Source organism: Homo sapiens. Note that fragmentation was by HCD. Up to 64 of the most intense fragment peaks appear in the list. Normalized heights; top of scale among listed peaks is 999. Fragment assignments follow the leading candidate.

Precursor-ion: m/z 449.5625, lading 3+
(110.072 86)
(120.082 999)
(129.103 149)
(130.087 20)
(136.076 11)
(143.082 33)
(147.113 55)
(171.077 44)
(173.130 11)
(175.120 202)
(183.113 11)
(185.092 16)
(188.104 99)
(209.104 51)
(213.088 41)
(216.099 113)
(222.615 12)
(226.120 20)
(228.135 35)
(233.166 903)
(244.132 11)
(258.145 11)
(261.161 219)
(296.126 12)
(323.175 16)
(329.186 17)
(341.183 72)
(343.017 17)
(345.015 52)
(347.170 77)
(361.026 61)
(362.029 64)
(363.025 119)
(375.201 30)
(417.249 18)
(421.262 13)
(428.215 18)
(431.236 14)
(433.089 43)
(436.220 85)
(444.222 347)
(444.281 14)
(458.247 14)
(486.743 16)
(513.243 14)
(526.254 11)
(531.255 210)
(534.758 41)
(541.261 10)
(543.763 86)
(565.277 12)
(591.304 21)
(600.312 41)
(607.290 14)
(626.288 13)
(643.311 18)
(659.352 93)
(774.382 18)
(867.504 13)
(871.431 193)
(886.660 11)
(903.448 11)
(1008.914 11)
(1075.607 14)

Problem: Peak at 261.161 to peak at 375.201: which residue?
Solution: Gap 114.040: asparagine (N), residue mass 114.043.

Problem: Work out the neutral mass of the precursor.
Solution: (m/z − 1.00728) × 3 = 1345.666 Da.

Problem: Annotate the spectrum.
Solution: {"y1": 175.120, "y3": 347.170, "y4": 444.222, "y4^2": 222.615, "y5": 531.255, "y6": 659.352, "y7": 774.382, "y8": 871.431, "y8^2": 436.220, "y9^2": 486.743, "y10^2": 543.763, "y11^2": 600.312, "b2": 261.161, "b3": 375.201, "y5-H2O": 513.243, "y10-H2O^2": 534.758, "y11-H2O^2": 591.304, "b4-H2O": 458.247, "a2": 233.166, "SP internal": 185.092, "NT-CO internal": 188.104, "PD internal": 213.088, "NT internal": 216.099, "LN internal": 228.135, "DK internal": 244.132, "LNT internal": 329.186, "PDK internal": 341.183, "PDKS internal": 428.215, "imm F": 120.082}

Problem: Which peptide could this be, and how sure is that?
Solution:
- FLNTPDKSPGDR | near certain, 99%

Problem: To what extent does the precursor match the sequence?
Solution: The deviation from the calculated m/z of 449.5615 is +2.3 ppm.

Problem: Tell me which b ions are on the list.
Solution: b2 and b3.